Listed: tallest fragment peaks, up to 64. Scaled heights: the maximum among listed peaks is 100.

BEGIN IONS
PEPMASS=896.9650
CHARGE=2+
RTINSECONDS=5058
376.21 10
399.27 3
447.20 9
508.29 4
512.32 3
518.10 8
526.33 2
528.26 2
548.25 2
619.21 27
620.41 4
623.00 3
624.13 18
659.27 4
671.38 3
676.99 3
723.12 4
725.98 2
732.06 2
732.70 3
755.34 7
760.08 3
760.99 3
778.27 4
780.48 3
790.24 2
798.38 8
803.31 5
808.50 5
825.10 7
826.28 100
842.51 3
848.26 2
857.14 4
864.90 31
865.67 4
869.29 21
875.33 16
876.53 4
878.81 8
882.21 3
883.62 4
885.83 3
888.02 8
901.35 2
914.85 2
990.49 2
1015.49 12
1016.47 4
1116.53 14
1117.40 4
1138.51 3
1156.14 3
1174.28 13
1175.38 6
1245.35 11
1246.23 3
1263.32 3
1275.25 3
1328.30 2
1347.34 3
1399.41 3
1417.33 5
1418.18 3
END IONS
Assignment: MSESLETDPAITAAK[+229.1629]
Assignment confidence: secure
Molecular formula: C73[13C]4H130N17[15N]O28S
Error: +1.5 ppm
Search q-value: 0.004
Peak identities: y1 376.21, y2 447.20, y3 518.10, y4 619.21, y6 803.31, y8 1015.49, y9 1116.53, y10 1245.35, b5 548.25, b6 676.99, b7 778.27, b11 1174.28, b14 1417.33, b7-18 760.08, b8-18 875.33, b13-18 1328.30, b14-18 1399.41, precursor-18(2+) 888.02, y8 isotope 1016.47, y9 isotope 1117.40, b11 isotope 1175.38, y10 isotope 1246.23, b14 isotope 1418.18

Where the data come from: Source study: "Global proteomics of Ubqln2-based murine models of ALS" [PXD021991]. Species in the dataset: Homo sapiens and Mus musculus. Sample details: material: hippocampus; tmt channels: Ubqln2 knockout and wild type littermates mixed; method: TMT10-plex SPS-MS3, Orbitrap Fusion; fraction: 5. The digesting enzyme was trypsin. Fragmentation technique: CID. Fragment masses are of low resolution, good to about 0.5 m/z.